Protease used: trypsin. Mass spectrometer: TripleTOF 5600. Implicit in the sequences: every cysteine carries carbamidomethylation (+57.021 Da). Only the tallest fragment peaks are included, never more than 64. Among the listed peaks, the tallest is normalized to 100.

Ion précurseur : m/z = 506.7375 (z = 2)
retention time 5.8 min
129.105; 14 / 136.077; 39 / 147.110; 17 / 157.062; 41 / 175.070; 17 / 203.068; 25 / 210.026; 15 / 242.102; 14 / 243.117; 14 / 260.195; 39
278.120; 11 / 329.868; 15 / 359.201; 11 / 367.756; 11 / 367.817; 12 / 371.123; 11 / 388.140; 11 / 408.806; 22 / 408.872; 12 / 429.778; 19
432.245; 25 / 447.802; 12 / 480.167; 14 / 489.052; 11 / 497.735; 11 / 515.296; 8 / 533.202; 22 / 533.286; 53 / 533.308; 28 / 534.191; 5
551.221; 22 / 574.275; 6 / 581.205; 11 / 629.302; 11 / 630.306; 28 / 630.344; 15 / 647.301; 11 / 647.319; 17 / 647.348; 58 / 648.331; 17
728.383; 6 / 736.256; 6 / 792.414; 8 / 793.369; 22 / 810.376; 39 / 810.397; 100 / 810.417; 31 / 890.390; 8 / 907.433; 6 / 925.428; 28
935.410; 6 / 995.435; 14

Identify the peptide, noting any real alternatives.
SDYNTGDLK (0.90)

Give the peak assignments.
y7 (810.397) | y6 (647.348) | y5 (533.286) | imm Y (136.077) | y2 (260.195) | y8 (925.428) | y6-NH3 (630.306) | b2 (203.068) | y4 (432.245) | y7-NH3 (793.369) | y1 (147.110) | a2 (175.070) | b4 (480.167) | parent-H2O++ (497.735) | b7-NH3 (736.256) | y8-H2O (907.433)

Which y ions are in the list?
y1, y2, y4, y5, y6, y7 and y8.

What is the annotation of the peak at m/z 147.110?
What appears at m/z 147.110 is y1, namely the last residue (K), charge 1+.